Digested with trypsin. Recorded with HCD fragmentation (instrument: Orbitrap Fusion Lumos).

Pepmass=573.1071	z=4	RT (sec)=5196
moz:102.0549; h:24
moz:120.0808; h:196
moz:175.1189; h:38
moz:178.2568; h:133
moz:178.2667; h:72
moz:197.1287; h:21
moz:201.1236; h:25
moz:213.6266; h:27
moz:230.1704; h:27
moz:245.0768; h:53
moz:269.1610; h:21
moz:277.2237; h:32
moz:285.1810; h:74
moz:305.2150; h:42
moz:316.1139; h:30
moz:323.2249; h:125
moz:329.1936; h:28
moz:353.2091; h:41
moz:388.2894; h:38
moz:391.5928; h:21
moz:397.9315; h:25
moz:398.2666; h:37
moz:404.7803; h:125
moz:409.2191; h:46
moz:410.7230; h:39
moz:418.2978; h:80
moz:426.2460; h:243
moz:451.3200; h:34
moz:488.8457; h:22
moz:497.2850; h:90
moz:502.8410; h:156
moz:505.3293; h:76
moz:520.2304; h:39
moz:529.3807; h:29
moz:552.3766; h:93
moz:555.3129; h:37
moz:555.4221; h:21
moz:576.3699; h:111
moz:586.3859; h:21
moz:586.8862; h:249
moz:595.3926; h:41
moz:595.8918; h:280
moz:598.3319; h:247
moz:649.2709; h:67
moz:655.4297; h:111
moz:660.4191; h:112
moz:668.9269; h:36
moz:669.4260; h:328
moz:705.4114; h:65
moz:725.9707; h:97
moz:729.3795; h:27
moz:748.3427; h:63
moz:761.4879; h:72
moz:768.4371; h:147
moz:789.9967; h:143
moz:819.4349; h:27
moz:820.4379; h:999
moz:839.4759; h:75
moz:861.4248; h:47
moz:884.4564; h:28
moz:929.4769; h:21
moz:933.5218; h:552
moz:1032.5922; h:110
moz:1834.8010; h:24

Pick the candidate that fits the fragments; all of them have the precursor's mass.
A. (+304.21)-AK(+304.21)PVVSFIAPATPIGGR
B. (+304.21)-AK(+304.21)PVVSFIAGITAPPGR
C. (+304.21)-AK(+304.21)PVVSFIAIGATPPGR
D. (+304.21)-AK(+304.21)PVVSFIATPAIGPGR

(+304.21)-AK(+304.21)PVVSFIAGITAPPGR (B). b and y ions matched: 10 for A, 16 for B, 14 for C and 11 for D.

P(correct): 0.99
Interpreted peaks:
mz,ion
669.4260,b_7^2
595.8918,b_6^2
586.8862,b_6-18^2
598.3319,y_6
426.2460,y_4
120.0808,imm. F
502.8410,b_4^2
768.4371,y_8
789.9967,b_10^2
404.7803,b_2^2
660.4191,b_7-18^2
725.9707,b_8^2
552.3766,b_5^2
497.2850,y_5
839.4759,y_9
761.4879,b_9^2
409.2191,y_4-17
305.2150,whole tag
175.1189,y_1
329.1936,y_3
213.6266,y_4^2
197.1287,internal PV